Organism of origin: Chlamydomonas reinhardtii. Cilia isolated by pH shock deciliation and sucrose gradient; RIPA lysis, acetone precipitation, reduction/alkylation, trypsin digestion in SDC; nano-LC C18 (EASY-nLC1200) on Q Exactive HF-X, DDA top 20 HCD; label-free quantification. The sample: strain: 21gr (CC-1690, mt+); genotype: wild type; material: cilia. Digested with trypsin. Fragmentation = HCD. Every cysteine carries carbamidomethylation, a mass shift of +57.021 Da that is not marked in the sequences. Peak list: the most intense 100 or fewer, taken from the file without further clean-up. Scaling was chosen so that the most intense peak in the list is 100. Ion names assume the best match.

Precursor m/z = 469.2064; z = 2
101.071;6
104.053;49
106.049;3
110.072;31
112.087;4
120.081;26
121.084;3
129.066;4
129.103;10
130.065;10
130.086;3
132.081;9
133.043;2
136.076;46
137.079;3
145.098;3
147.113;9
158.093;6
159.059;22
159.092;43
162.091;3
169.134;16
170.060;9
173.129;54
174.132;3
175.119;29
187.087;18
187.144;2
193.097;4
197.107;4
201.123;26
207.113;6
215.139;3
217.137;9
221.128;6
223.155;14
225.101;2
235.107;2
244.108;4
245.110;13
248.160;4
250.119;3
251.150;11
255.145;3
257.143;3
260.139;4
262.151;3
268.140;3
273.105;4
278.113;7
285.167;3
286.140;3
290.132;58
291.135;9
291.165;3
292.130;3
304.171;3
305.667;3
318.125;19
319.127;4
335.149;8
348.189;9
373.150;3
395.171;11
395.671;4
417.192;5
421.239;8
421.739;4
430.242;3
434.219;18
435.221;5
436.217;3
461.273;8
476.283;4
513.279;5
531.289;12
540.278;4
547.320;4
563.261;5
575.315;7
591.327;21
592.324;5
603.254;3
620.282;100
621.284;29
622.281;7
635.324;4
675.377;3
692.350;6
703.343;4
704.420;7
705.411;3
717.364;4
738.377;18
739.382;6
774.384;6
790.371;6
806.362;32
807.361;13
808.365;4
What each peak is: y1 = 175.119, y2 = 335.149, y3 = 434.219, y4 = 563.261, y5 = 620.282, y6 = 806.362, b2 = 318.125, b5 = 603.254, y1-NH3 = 158.093, y3-NH3 = 417.192, y6-NH3++ = 395.171, a2 = 290.132, int(GEV) = 286.140, int(WGE) = 373.150, immonium M = 104.053, immonium R-NH3 = 112.087, immonium C(cam) = 133.043, immonium W = 159.092, a2 isotope = 291.135, b2 isotope = 319.127, y6-NH3++ isotope = 395.671, y3 isotope = 435.221, y5 isotope = 621.284, y6 isotope = 807.361, y6 2nd isotope = 808.365
Candidates:
  MWGEVCR [99%]
Modifications: only the fixed ones | Formula: C39H60N12O11S2 | Mass error: +3.9 ppm | Observed mass: 936.398 Da | Order taken from the database: none
Probable second peptide in the scan: SLYNLGGSK (2+), giving y1 = 147.113, b2 = 201.123, y3 = 291.165, y4 = 348.189, y5 = 461.273, y6 = 575.315, y7 = 738.377